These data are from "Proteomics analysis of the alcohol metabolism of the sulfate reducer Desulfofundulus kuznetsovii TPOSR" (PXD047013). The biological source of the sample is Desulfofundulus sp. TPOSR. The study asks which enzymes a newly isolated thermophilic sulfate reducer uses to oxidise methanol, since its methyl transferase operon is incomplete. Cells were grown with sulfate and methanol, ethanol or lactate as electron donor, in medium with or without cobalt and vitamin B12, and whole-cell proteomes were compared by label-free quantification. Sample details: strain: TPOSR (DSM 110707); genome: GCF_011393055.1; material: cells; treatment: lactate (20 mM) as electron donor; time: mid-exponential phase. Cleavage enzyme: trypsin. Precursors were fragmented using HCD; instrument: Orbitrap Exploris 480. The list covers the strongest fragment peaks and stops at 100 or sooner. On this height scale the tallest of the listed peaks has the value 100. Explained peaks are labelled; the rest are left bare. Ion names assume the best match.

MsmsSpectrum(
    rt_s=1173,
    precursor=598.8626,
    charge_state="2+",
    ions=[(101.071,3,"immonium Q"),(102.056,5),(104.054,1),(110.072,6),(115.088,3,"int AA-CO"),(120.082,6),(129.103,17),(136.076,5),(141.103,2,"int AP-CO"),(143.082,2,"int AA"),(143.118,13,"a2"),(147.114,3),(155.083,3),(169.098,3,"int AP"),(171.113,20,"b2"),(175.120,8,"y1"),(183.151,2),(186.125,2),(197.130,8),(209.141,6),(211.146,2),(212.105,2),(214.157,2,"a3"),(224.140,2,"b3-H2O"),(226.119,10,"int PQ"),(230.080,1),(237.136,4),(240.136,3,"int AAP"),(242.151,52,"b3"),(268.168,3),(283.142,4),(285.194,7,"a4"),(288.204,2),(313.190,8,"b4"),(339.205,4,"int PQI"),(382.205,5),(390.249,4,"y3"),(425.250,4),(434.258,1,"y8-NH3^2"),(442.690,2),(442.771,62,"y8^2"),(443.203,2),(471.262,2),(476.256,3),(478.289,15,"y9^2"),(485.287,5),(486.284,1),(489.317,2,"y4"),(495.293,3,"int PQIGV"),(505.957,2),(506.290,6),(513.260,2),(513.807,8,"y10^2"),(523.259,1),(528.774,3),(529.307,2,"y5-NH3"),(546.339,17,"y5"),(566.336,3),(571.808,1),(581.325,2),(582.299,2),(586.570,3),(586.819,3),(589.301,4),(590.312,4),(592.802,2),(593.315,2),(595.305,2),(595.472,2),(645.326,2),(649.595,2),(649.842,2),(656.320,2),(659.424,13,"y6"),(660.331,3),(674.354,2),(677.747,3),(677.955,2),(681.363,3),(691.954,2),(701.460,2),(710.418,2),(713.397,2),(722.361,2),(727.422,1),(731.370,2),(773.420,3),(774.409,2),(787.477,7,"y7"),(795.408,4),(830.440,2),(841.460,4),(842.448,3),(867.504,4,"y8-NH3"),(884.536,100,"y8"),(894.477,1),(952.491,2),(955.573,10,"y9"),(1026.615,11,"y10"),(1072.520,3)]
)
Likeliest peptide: GLAAPQIGVSKR
Estimated probability: 0.99
Modified residues: none; Formula: C52H93N17O15; Precursor error: +5.8 ppm; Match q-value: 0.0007; Residues the ladder does not order: G1-L2, S10-K11